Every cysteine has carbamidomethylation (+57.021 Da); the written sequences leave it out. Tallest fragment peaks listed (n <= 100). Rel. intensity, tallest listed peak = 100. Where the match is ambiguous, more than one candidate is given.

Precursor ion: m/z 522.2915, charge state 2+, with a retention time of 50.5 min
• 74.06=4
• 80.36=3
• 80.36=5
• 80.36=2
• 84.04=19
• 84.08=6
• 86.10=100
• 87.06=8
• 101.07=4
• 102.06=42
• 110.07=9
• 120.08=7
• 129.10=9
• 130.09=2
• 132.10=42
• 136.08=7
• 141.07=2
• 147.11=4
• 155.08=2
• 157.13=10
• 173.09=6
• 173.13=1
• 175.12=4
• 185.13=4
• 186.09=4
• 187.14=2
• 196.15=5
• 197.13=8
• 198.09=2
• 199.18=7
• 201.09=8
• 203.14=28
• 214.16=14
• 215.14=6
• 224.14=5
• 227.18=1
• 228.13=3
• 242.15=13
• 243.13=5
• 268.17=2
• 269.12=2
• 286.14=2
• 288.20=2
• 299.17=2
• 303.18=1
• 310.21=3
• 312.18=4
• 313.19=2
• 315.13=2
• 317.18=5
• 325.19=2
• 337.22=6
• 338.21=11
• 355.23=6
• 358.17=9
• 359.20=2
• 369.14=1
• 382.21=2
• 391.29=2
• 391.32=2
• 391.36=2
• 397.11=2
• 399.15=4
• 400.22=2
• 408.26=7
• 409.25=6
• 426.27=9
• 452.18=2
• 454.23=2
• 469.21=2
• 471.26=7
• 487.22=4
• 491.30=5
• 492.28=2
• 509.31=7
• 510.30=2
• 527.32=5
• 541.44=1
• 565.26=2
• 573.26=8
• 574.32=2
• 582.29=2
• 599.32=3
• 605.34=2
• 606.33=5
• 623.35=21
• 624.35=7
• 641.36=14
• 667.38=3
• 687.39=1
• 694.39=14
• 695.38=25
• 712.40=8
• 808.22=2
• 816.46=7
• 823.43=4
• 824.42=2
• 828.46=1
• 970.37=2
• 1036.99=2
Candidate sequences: {"QIIATNAEAL": "confident"}
PTMs: none | Calculated monoisotopic mass: 1042.5659 Da | Share of listed intensity explained: 68% | Bond coverage: 8 of 9 | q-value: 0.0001 | Precursor neutral mass: 1042.568 Da
Fragment annotation:
- 86.10: immonium L/I
- 132.10: y1
- 102.06: immonium E
- 203.14: y2
- 695.38: b7-NH3
- 623.35: b6-H2O
- 84.04: immonium E-H2O
- 641.36: b6
- 214.16: a2
- 694.39: b7-H2O
- 242.15: b2
- 338.21: b3-NH3
- 358.17: ATNA internal
- 426.27: b4
- 201.09: AE internal
- 712.40: b7
- 87.06: immonium N
- 509.31: b5-H2O
- 408.26: b4-H2O
- 199.18: II-CO internal
- 337.22: b3-H2O
- 355.23: b3
- 173.09: AT internal
- 409.25: b4-NH3
- 224.14: b2-H2O
- 527.32: b5
- 823.43: b8-H2O
- 185.13: y2-H2O
- 186.09: NA internal
- 101.07: a1
- 74.06: immonium T
- 400.22: IATN internal
- 315.13: NAE internal
- 155.08: AT-H2O internal
- 824.42: b8-NH3
- 227.18: II internal

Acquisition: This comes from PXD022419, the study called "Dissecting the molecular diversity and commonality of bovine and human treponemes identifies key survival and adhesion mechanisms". Sample details: organism: Treponema phagedenis; material: cell pellet. enzyme=trypsin. Spectrometer: Q Exactive.